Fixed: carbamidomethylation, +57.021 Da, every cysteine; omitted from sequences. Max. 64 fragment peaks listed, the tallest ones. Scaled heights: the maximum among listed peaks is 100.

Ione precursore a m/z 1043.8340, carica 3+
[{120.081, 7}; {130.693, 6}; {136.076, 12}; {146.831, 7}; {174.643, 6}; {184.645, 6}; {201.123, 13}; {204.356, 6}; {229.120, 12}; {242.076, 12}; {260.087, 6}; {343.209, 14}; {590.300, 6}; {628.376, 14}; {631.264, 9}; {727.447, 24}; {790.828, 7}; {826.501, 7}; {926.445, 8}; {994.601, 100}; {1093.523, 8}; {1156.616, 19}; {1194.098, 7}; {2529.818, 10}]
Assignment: GSDIEELTVFEESHNAMMDPAVVTALPAR (confidence 90%)
Modified residues: none
Molecular formula: C134H213N35O47S2
Monoisotopic mass: 3128.4795 Da
Error: +0.2 ppm
Share of listed intensity explained: 69%
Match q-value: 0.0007
Organism: Trypanosoma brucei
Observed mass: 3128.480 Da
Order not fixed by the main ion series: G1-D3, I4-E6, L7-V9, F10-D19, P20-V22, T24-L26, P27-R29
What each peak is:
994.601: y10
727.447: y7
628.376: y6
343.209: y3
201.123: TV internal
229.120: DI internal
242.076: b3-H2O
631.264: b6
926.445: b9-H2O
1093.523: y20^2+
120.081: Imm-F
260.087: b3

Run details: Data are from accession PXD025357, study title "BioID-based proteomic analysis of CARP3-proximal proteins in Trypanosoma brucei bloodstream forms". Source species: Trypanosoma brucei. Experimental condition: material: cells; time: bloodstream form. Digest: trypsin. The experiment used Q Exactive as its mass spectrometer. Where isotope peaks gave a fragment's charge, it was converted to its singly charged m/z.